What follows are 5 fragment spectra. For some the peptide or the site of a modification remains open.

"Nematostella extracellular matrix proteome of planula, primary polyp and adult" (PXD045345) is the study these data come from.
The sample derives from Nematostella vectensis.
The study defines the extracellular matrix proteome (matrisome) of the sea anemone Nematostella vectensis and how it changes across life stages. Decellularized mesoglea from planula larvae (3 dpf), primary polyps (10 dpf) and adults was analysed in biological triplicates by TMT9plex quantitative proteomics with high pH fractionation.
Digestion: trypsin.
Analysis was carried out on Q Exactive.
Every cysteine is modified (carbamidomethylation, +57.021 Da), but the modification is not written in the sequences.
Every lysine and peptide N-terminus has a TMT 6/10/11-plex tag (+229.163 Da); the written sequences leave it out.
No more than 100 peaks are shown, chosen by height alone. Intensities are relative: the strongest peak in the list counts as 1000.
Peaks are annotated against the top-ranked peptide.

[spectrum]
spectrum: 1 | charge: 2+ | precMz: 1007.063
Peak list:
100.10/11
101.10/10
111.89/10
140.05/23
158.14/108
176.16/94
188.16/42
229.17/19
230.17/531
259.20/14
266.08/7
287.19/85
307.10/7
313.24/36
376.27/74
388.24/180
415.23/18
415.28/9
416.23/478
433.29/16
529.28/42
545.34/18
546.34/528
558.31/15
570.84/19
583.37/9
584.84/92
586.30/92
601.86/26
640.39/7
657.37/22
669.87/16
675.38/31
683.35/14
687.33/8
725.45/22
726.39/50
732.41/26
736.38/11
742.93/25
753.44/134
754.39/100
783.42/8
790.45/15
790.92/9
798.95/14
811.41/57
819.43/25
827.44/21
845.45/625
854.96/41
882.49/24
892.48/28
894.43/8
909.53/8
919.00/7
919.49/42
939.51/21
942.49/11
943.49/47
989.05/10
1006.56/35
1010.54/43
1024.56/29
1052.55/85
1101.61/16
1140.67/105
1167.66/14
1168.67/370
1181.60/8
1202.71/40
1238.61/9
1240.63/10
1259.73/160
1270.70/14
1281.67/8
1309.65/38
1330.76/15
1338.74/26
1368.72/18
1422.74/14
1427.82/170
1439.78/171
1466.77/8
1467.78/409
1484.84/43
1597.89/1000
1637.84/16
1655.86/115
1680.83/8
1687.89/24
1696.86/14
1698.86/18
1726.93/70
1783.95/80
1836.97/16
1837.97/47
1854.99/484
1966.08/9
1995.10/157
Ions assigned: 376.27 y(1) +K, 433.29 y(2) +G, 546.34 y(3) +P[+15.9949], 675.38 y(4) +E, 732.41 y(5) +G, 845.45 y(6) +P[+15.9949], 1202.71 y(7) +K, 601.86 y(7)++, 1259.73 y(8) +G, 1330.76 y(9) +A, 1427.82 y(10) +P, 1484.84 y(11) +G, 742.93 y(11)++, 1597.89 y(12) +P[+15.9949], 1726.93 y(13) +E, 287.19 b(1) +G, 416.23 b(2) +E, 529.28 b(3) +P[+15.9949], 586.30 b(4) +G, 683.35 b(5) +P, 754.39 b(6) +A, 811.41 b(7) +G, 1168.67 b(8) +K, 584.84 b(8)++, 1338.74 b(10) +P[+15.9949]G, 669.87 b(10)++, 1467.78 b(11) +E, 790.92 b(12)++ +P[+15.9949], 1637.84 b(13) +G, 819.43 b(13)++, 415.28 y(2)-H2O, 657.37 y(4)-H2O, 827.44 y(6)-H2O, 790.45 y(12)-H2O++, 854.96 y(13)-H2O++, 736.38 b(6)-H2O, 259.20 a(1), 388.24 a(2), 558.31 a(4), 726.39 a(6), 783.42 a(7), 1140.67 a(8), 1439.78 a(11), 583.37 internal PAGK, 753.44 internal P[+15.9949]GPAGK, 230.17 intact tag
Peptide matches:
* GEP[+15.9949]GPAGKP[+15.9949]GEP[+15.9949]GK (0.90)
Explained intensity: 75% | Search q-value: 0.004 | Order not fixed by the main ion series: none

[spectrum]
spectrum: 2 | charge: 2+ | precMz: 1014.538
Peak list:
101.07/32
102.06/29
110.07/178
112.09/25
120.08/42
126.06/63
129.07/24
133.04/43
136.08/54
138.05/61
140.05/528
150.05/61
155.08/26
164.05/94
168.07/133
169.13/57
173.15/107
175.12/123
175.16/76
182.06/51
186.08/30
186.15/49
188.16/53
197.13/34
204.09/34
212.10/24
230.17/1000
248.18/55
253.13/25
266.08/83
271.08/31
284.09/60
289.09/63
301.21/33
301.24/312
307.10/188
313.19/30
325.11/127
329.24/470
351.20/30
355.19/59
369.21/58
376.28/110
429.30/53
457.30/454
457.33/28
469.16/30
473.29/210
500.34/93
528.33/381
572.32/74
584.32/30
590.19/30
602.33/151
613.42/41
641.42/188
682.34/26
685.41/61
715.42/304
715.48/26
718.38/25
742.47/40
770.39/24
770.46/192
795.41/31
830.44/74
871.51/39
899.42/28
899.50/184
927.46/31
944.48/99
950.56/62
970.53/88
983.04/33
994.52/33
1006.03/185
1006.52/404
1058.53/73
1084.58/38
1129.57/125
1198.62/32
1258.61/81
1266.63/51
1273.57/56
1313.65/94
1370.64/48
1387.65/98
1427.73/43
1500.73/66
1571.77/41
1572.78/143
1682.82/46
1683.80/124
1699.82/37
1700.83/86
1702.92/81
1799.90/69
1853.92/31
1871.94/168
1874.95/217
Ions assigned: 376.28 y(1) +K, 473.29 y(2) +N[-17.0265], 602.33 y(3) +E, 715.42 y(4) +L, 830.44 y(5) +D, 944.48 y(6) +N, 1058.53 y(7) +N, 1129.57 y(8) +A, 1258.61 y(9) +E, 1387.65 y(10) +E, 1500.73 y(11) +L, 1571.77 y(12) +A, 1699.82 y(13) +Q, 329.24 b(1) +V, 457.30 b(2) +Q, 528.33 b(3) +A, 641.42 b(4) +L, 770.46 b(5) +E, 899.50 b(6) +E, 970.53 b(7) +A, 1084.58 b(8) +N, 1198.62 b(9) +N, 1313.65 b(10) +D, 584.32 y(3)-H2O, 927.46 y(6)-NH3, 301.24 a(1), 429.30 a(2), 500.34 a(3), 613.42 a(4), 742.47 a(5), 871.51 a(6), 1006.03 precursor-NH3++, 313.19 internal QAL, 101.07 immonium Q, 102.06 immonium E, 230.17 intact tag, 1006.52 precursor-NH3++ M+1
Peptide matches:
* VQALEEANNDLEN[-17.0265]K (0.75)

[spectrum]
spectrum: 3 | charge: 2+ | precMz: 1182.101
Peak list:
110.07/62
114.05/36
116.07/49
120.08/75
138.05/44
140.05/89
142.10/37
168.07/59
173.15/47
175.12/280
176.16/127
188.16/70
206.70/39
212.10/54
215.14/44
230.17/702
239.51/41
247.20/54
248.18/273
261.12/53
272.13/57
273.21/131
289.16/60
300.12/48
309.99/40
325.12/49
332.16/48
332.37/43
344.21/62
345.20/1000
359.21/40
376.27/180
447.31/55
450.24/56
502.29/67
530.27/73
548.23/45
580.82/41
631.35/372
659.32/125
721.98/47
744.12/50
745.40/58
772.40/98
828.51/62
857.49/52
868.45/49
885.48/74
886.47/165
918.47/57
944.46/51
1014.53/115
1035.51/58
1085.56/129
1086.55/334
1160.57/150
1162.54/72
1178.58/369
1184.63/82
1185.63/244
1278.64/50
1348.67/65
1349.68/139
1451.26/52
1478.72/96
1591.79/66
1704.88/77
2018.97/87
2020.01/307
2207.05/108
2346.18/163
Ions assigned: no ion series assigned
Peptide matches: none found

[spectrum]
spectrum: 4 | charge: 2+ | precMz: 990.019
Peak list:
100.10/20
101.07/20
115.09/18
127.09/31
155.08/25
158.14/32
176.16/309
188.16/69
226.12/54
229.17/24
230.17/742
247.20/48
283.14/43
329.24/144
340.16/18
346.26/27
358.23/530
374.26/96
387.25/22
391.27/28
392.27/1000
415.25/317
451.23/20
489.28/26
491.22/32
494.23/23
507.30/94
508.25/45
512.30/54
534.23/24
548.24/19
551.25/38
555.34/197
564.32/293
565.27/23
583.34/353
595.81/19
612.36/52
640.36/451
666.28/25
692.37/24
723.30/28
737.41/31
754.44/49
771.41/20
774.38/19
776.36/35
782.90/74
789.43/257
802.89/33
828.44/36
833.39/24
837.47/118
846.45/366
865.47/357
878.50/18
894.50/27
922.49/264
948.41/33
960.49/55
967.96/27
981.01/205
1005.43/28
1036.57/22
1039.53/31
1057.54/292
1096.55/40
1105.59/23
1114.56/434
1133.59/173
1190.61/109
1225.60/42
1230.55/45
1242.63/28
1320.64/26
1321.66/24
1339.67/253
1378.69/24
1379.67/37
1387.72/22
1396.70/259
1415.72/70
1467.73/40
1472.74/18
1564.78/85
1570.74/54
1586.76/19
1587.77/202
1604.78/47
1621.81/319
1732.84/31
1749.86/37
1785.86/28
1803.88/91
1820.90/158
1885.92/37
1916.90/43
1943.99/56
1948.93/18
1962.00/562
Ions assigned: no ion series assigned
Peptide matches: none found

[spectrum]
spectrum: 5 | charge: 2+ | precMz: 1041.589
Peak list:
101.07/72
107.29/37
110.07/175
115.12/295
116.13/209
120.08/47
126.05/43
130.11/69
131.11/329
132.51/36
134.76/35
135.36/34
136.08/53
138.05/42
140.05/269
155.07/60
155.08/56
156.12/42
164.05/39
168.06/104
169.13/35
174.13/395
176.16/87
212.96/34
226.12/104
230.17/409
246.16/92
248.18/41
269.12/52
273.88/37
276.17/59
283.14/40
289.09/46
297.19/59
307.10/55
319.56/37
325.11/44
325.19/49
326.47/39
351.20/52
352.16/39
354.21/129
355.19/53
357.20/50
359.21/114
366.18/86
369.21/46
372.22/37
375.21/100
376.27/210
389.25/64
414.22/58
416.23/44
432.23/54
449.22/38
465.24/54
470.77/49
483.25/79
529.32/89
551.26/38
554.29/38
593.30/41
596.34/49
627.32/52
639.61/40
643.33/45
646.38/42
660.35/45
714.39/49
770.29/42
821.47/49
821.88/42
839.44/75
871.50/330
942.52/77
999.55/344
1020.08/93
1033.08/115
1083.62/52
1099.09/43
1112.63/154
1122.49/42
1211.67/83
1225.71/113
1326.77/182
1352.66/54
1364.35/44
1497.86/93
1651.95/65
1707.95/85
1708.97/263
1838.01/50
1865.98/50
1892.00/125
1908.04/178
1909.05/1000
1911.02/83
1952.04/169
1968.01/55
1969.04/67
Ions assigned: 276.17 y(2) +TR, 389.25 y(3) +L, 646.38 y(6) +GTV, 871.50 y(8) +PQ, 942.52 y(9) +A, 999.55 y(10) +G, 1112.63 y(11) +I, 1225.71 y(12) +L, 1326.77 y(13) +T, 359.21 b(1) +E, 416.23 b(2) +G, 643.33 b(5) +P[+15.9949]GG, 1083.62 b(9), 1211.67 b(11) +GA, 1908.04 b(18), 372.22 y(3)-NH3, 839.44 b(7)-H2O, 1033.08 precursor-NH3++, 226.12 internal GAP, 283.14 internal PQG, 483.25 internal PQGTV, 596.34 internal PQGTVL, 101.07 immonium Q, 230.17 intact tag
Peptide matches:
* EGP[+15.9949]GGITLIGAPQGTVLTR (0.55)